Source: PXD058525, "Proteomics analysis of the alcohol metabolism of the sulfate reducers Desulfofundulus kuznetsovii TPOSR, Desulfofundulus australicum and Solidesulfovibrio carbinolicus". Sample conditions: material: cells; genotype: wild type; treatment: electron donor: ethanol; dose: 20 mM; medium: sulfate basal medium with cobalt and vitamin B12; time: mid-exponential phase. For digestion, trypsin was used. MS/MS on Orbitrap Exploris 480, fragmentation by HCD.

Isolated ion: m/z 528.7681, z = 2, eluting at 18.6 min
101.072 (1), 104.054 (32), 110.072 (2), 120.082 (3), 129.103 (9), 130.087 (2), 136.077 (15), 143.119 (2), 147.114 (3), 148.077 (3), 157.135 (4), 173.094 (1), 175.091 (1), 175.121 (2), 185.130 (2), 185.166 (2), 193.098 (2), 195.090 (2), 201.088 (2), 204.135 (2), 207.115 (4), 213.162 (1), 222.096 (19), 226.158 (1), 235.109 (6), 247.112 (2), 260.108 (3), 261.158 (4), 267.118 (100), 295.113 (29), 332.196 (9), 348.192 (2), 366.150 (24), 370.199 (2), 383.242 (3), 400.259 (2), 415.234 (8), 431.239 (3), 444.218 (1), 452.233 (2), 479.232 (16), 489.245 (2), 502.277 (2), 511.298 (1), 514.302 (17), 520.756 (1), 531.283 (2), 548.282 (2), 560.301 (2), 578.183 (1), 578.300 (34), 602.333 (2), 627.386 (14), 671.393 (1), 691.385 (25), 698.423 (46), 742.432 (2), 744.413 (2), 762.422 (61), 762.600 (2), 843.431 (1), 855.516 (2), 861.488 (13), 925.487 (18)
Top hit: MYAIVM[Oxidation]AGGK
P(correct): 0.99
Other possibilities: n/a
PTMs: oxidation on M6
Elemental formula: C46H77N11O13S2
Calculated mass: 1055.5144 Da
Precursor error: +6.9 ppm
Explained intensity: 86%
Backbone bonds with an ion: 9 of 9
Measured neutral mass: 1055.522 Da
Assignments:
  104.054 imm M
  129.103 y1-H2O+
  130.087 y1-NH3+
  136.077 imm Y
  147.114 y1+
  157.135 internal AI-CO
  185.130 internal AI
  185.166 internal IV-CO
  204.135 y2+
  207.115 internal YA-CO
  213.162 internal IV
  235.109 internal YA
  247.112 internal VM[Oxidation]
  261.158 y3+
  267.118 a2+
  295.113 b2+
  332.196 y4+
  348.192 internal YAI
  366.150 b3+
  415.234 y5-CH4SO+
  479.232 b4+
  514.302 y6-CH4SO+
  578.300 b5+
  627.386 y7-CH4SO+
  691.385 y7+
  698.423 y8-CH4SO+
  762.422 y8+
  861.488 y9-CH4SO+
  925.487 y9+